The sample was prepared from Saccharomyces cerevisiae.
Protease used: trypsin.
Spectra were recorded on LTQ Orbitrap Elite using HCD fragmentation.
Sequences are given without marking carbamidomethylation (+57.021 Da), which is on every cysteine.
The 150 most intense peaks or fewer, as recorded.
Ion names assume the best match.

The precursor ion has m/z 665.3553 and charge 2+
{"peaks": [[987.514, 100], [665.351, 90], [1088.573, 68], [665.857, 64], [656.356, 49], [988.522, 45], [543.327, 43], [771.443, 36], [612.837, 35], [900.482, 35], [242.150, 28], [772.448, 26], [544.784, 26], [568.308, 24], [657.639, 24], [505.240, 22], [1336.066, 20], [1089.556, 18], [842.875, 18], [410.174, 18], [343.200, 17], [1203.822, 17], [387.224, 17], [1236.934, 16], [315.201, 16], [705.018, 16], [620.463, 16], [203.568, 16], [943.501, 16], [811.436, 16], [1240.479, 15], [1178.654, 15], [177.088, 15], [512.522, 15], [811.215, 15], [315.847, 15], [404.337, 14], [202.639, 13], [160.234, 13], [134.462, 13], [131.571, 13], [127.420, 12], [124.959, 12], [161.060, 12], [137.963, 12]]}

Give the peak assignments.
177.088 -> y2; 387.224 -> y4; 543.327 -> y5; 771.443 -> y6; 900.482 -> y7; 987.514 -> y8; 1088.573 -> y9; 544.784 -> y9^2+; 242.150 -> b3; 343.200 -> b4; 943.501 -> b8; 612.837 -> b11^2+; 568.308 -> b10-H2O^2+; 315.201 -> a4; 656.356 -> parent-H2O^2+; 772.448 -> y6 13C; 988.522 -> y8 13C

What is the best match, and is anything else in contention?
AGLTSEK[Succinyl]RPIAS
Probability: 90%

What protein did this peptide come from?
Heat shock protein 78, mitochondrial (HSP78, P33416), residues 525 to 536.

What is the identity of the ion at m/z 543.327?
The signal at m/z 543.327 corresponds to y5, namely the last 5 residues (RPIAS), charge 1+.